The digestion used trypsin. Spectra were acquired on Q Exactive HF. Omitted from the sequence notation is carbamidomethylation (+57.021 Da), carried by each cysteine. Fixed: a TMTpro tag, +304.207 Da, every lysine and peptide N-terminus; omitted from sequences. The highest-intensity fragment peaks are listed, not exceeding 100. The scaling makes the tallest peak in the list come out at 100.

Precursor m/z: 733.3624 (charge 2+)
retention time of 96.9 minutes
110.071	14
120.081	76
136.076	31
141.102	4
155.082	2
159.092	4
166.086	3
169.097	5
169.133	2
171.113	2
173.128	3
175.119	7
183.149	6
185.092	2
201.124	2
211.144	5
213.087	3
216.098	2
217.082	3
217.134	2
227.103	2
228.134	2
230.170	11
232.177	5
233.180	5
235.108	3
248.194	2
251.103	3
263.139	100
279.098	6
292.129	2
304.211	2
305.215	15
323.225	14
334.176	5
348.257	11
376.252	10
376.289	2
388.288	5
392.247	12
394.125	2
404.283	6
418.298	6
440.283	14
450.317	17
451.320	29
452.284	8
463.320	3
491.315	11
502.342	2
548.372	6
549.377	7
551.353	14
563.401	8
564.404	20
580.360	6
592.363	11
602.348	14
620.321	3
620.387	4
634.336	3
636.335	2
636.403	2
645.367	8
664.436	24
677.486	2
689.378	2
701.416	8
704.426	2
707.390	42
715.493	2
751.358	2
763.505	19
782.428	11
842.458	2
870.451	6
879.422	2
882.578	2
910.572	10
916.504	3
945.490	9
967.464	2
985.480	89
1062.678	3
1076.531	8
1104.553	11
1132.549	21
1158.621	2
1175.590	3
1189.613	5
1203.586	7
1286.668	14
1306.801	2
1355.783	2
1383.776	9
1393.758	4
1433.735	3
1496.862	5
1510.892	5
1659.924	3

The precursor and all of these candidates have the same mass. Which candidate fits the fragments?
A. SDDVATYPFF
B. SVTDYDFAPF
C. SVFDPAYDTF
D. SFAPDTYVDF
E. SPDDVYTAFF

Candidate B, SVTDYDFAPF.

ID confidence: 0.99
Fragment annotation:
120.081 → imm F
136.076 → imm Y
141.102 → int(AP-CO)
166.086 → y_1
169.097 → int(AP)
173.128 → int(VT-CO)
201.124 → int(VT)
217.082 → int(TD)
251.103 → int(DY-CO)
263.139 → y_2
279.098 → int(DY)
305.215 → tag ion
334.176 → y_3
392.247 → b_1
394.125 → int(DYD)
463.320 → a_2
491.315 → b_2
592.363 → b_3
689.378 → b_4-H2O
707.390 → b_4
842.458 → a_5
870.451 → b_5
967.464 → b_6-H2O
985.480 → b_6
1104.553 → a_7
1132.549 → b_7
1175.590 → a_8
1203.586 → b_8